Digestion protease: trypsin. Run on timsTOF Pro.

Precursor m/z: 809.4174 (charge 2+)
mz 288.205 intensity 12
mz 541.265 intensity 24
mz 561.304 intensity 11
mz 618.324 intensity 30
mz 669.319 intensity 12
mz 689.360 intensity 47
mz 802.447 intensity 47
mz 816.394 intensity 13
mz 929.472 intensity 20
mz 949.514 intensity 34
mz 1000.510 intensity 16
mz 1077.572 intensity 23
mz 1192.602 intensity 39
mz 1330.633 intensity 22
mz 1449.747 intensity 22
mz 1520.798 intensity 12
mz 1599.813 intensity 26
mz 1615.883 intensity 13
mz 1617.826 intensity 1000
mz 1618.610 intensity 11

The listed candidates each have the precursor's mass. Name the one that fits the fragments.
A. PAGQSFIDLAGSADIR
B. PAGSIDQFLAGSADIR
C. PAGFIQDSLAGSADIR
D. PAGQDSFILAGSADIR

Best fit: B
b and y ions matched to peaks: 11 for A, 15 for B, 11 for C and 11 for D.

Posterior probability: 0.99
Fragment matches: 1617.826 [precursor]; 689.360 [y7]; 802.447 [y8]; 1192.602 [y11]; 949.514 [y9]; 618.324 [y6]; 541.265 [b6]; 1077.572 [y10]; 1330.633 [b14]; 1449.747 [y14]; 929.472 [b9]; 1000.510 [b10]; 816.394 [b8]; 669.319 [b7]; 288.205 [y2]; 561.304 [y5]